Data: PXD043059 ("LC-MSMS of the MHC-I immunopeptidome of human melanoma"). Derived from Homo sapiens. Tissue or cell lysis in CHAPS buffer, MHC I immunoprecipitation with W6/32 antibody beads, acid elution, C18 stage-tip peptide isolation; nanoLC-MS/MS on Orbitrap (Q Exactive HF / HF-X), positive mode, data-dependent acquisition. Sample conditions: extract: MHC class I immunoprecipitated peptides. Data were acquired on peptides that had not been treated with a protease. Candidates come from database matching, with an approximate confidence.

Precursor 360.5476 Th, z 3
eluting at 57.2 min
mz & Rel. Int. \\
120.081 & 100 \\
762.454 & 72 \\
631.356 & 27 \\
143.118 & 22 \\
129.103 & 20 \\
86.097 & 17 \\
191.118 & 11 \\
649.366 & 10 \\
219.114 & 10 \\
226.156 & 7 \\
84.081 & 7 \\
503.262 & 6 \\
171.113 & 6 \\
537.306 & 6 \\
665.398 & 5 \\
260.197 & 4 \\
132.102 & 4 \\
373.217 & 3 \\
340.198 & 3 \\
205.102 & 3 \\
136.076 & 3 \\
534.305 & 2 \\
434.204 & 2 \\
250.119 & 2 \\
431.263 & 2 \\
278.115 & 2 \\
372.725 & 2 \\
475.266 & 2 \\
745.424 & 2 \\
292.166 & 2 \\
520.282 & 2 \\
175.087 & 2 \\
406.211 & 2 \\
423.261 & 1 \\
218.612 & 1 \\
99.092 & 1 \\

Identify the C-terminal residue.
That is leucine or isoleucine (L/I).

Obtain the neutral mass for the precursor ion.
1078.621 Da, found by subtracting 1.00728 from the m/z and multiplying the difference by 3.

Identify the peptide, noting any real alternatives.
FAVPKNYKL
Reliability: very strong, 99%

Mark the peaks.
132.102 → y1 +L
260.197 → y2 +K
423.261 → y3 +Y
537.306 → y4 +N
665.398 → y5 +K
762.454 → y6 +P
431.263 → y7++ +V
219.114 → b2 +FA
520.282 → y4-NH3
745.424 → y6-NH3
373.217 → y6-NH3++
191.118 → a2
143.118 → internal AV-CO
171.113 → internal AV
226.156 → internal PK
250.119 → internal NY-CO
278.115 → internal NY
292.166 → internal YK
340.198 → internal PKN
406.211 → internal KNY
503.262 → internal PKNY
534.305 → internal KNYK
631.356 → internal PKNYK
84.081 → imm. K-NH3
86.097 → imm. L/I
120.081 → imm. F
136.076 → imm. Y

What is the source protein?
Cleavage and polyadenylation specificity factor subunit 5 (NUDT21, O43809), residues 185 to 193.

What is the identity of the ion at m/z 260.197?
Identity of m/z 260.197: y2 - the last 2 residues (KL), charge 1+.

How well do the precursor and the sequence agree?
With a calculated m/z of 360.5464, the error comes to +3.2 ppm.

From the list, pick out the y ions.
y1, y2, y3, y4, y5, y6 and y7.